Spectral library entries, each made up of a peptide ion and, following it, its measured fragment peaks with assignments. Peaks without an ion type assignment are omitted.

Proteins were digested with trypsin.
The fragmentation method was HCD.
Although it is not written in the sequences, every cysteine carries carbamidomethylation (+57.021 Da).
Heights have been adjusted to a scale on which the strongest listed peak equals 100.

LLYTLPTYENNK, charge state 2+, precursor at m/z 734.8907
[199.181,41] a2
[227.176,31] b2
[244.131,5] y2-NH3
[360.192,21] int. LYT-H2O
[375.201,9] y3
[378.204,7] int. LYT
[473.278,16] b4-H2O
[491.286,9] b4
[667.306,8] y5
[768.354,6] y6
[847.394,6] y7-H2O
[848.382,13] y7-NH3
[865.407,100] y7
[978.487,14] y8
[1079.539,11] y9
Certainty: 99%

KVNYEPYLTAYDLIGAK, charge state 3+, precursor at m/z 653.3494
[218.150,11] y2
[275.172,45] y3
[350.134,11] int. AYD
[388.256,28] y4
[407.156,10] int. NYE
[501.341,24] y5
[634.322,69] b5
[731.375,27] b6
[779.432,85] y7
[850.469,51] y8
[894.437,100] b7
[951.518,77] y9
[1007.528,23] b8
[1090.558,10] b9-H2O
[1091.546,11] b9-NH3
Certainty: 99%